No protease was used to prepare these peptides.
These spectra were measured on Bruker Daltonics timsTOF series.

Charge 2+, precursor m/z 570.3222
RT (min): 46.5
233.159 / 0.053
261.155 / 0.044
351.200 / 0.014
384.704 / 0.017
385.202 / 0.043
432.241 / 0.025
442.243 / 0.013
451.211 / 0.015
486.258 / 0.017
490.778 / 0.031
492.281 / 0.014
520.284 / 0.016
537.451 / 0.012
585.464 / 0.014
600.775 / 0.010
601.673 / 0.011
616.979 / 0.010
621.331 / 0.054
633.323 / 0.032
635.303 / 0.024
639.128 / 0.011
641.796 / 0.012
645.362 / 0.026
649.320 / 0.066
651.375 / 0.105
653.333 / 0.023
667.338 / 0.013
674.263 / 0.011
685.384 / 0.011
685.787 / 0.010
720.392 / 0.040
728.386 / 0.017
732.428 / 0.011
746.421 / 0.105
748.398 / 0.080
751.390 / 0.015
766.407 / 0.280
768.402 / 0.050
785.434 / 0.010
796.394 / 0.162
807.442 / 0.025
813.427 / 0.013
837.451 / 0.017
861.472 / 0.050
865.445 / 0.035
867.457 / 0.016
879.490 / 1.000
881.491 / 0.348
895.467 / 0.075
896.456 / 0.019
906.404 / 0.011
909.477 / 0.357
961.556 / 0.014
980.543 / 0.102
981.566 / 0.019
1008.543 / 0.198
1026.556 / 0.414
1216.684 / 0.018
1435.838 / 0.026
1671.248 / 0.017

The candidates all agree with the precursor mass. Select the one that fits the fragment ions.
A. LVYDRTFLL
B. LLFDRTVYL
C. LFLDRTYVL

Final answer: C, LFLDRTYVL.

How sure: 0.99
Fragment ions: 651.375 -> y5; 766.407 -> y6; 879.490 -> y7; 1026.556 -> y8; 261.155 -> b2; 645.362 -> b5; 746.421 -> b6; 909.477 -> b7; 1008.543 -> b8; 748.398 -> y6-H2O; 861.472 -> y7-H2O; 233.159 -> a2; 881.491 -> a7; 980.543 -> a8; 486.258 -> internal LDRT; 520.284 -> internal RTYV